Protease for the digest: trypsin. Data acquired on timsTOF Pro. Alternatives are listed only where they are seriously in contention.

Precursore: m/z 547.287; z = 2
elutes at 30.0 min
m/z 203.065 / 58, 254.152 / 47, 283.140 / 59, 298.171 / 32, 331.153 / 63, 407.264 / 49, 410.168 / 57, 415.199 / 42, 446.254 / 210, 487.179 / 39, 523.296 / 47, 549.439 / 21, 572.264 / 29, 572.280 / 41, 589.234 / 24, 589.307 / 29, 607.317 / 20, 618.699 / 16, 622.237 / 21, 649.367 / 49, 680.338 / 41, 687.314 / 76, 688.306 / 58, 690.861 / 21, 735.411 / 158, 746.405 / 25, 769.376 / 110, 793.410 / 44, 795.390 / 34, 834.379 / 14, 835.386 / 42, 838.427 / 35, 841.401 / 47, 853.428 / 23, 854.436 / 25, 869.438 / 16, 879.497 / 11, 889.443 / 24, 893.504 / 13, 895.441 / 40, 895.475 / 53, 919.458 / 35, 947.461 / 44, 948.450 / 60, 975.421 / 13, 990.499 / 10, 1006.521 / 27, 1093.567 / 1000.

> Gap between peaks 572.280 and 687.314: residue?
Subtraction gives 115.034, which matches the residue mass of aspartate (D) (115.027).

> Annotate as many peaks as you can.
407.264 [y3], 735.411 [y6], 446.254 [y8^2+], 1006.521 [y9], 203.065 [b2], 572.280 [b6], 687.314 [b7], 834.379 [b8], 947.461 [b9], 919.458 [a9], 1093.567 [p]

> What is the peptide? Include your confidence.
SDGVGRDFLK
Confidence: 99%
Not ruled out: none

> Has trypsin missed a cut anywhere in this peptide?
Uncut after R6; total 1.

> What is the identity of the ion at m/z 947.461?
m/z 947.461 is assigned as b9, that is, the first 9 residues (SDGVGRDFL), charge 1+.

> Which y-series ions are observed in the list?
y3, y6, y8 and y9.